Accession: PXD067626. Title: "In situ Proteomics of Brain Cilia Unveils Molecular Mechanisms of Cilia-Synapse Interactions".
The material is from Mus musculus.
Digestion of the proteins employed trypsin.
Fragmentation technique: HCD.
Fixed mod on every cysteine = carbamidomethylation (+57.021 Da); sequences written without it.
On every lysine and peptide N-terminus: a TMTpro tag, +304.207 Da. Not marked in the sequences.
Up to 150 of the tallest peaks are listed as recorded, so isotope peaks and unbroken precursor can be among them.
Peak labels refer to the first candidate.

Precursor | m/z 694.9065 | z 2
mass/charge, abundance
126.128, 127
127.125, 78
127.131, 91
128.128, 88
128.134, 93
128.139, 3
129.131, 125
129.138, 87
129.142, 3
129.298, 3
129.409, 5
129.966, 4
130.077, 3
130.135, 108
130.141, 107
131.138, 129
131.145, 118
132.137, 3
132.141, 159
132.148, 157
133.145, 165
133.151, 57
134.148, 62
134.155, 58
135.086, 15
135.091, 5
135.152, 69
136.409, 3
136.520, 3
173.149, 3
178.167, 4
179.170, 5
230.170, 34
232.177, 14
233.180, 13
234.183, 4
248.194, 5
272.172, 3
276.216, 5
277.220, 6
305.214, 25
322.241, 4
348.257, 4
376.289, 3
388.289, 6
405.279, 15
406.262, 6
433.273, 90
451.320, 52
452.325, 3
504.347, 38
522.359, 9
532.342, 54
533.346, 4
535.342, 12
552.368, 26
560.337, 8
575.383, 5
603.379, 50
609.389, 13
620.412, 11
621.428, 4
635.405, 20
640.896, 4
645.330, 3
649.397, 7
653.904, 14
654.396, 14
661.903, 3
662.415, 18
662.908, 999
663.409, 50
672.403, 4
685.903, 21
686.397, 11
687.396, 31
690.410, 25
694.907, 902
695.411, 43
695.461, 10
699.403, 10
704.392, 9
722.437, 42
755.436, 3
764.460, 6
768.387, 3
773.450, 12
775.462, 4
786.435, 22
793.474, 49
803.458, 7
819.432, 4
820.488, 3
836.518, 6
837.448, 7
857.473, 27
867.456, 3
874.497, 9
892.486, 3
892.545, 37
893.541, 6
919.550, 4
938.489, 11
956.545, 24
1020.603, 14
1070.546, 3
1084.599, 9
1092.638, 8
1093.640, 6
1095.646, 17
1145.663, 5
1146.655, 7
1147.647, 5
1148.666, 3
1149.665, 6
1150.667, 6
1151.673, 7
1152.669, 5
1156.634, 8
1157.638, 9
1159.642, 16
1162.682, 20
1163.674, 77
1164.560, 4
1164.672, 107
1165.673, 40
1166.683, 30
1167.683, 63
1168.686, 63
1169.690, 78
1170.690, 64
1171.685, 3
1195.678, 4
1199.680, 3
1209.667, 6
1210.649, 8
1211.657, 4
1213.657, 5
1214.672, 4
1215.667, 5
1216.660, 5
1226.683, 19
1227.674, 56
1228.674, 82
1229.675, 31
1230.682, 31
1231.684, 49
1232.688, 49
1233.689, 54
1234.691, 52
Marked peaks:
y1 451.320
y2 552.368
y3 699.403
y4 786.435
y5 857.473
y6 956.545
b1 433.273
b2 532.342
b3 603.379
b4 690.410
b5 837.448
b6 938.489
y2-NH3 535.342
y3-CH4SO 635.405
y4-CH4SO 722.437
y5-CH4SO 793.474
y6-CH4SO 892.545
b4-H2O 672.403
b5-CH4SO 773.450
b5-H2O 819.432
b6-CH4SO 874.497
a1 405.279
a2 504.347
a3 575.383
a4 662.415
prec-CH4SO++ 662.908
prec-H2O++ 685.903
prec++ 694.907
whole tag 305.214
reporter ion 126.128
reporter ion 127.125
reporter ion 127.131
reporter ion 128.128
reporter ion 128.134
reporter ion 128.139
reporter ion 129.131
reporter ion 129.138
reporter ion 129.142
reporter ion 130.135
reporter ion 130.141
reporter ion 131.138
reporter ion 131.145
reporter ion 132.137
reporter ion 132.141
reporter ion 132.148
reporter ion 133.145
reporter ion 133.151
reporter ion 134.148
reporter ion 134.155
reporter ion 135.152
y1 13C 452.325
b2 13C 533.346
prec-CH4SO++ 13C 663.409
prec++ 13C 695.411
y6-CH4SO 13C 893.541
Best hit: QVASM(+15.99)TK
Confidence: 99%
Other contenders: none close
Intensity explained: 75%
Protein match: Fatty acid-binding protein, heart (Fabp3, P11404)
Position in protein: 32-38
Observed mass: 1387.798 Da
Order not shown by the fragments: none